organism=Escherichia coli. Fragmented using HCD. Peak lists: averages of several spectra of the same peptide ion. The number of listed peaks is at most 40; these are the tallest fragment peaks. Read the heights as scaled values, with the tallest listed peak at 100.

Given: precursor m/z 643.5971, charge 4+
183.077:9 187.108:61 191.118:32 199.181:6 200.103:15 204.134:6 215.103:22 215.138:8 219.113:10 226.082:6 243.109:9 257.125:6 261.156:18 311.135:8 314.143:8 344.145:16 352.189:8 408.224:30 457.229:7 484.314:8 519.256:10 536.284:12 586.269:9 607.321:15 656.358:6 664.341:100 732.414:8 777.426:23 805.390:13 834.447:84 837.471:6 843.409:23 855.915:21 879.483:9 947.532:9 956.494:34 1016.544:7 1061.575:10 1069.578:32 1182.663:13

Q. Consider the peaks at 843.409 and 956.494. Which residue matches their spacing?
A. The gap amounts to 113.085; the matching residue is leucine or isoleucine (L/I) at residue mass 113.084.

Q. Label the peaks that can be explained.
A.
ion	m/z
y2	204.134
y3	261.156
y4	408.224
y5	536.284
y6	607.321
y7	664.341
y8	777.426
y9	834.447
y10	947.532
y11	1061.575
b2	215.103
b3	344.145
b4	457.229
b5	586.269
b7	843.409
b8	956.494
b9	1069.578
b10	1182.663
b11++	656.358
y5-NH3	519.256
a2	187.108
internal AQ	200.103
internal QN	243.109
internal GAQ	257.125
internal AQN	314.143
internal KELL	484.314

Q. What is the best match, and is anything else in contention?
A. DVELEKELLIEAQNLGLGAQFGGK
Confidence: 99%

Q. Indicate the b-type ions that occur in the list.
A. b2, b3, b4, b5, b7, b8, b9, b10 and b11.